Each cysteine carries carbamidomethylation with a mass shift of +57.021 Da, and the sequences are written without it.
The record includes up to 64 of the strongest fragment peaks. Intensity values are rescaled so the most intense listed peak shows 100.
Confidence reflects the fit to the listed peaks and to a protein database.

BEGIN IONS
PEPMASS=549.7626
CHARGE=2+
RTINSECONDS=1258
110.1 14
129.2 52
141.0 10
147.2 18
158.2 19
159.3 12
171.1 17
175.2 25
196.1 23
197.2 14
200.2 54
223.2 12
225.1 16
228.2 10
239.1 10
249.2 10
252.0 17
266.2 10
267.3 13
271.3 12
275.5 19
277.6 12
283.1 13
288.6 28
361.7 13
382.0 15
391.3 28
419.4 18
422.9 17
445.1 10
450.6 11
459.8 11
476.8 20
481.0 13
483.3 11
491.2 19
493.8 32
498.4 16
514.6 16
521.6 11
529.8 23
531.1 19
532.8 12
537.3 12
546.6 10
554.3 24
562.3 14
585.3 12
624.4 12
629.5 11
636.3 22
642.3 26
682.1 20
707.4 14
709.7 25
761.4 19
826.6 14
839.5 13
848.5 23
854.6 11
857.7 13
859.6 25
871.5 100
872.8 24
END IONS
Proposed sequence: GAVDSDHELR
Estimated confidence: firm, 99%
Chemical formula: C44H71N15O18; Theoretical neutral mass: 1097.5102 Da; Precursor mass error: +0.5 ppm; Explained intensity: 26%; Cleavages seen: 4 of 9; Organism: Deinococcus radiodurans; Precursor neutral mass: 1097.511 Da
Peak identities: 110.1 -> H immonium; 129.2 -> b(2); 158.2 -> y(1)-NH3; 175.2 -> y(1); 200.2 -> a(3); 228.2 -> b(3); 271.3 -> y(2)-NH3; 554.3 -> y(4); 871.5 -> y(7)

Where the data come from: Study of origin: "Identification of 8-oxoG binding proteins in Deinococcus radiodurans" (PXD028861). Species sampled: Deinococcus radiodurans R1 = ATCC 13939 = DSM 20539. Sample conditions: strain: R1 (ATCC 13939); material: whole-cell lysate; genotype: wild type; treatment: 8-oxoG-modified RNA bait; medium: TGY; time: harvested at OD600 0.8; extract: RNA affinity pull-down eluate. Cleavage enzyme: trypsin. Note that fragmentation was by HCD. The fragment scans are low resolution (about ±0.5 m/z).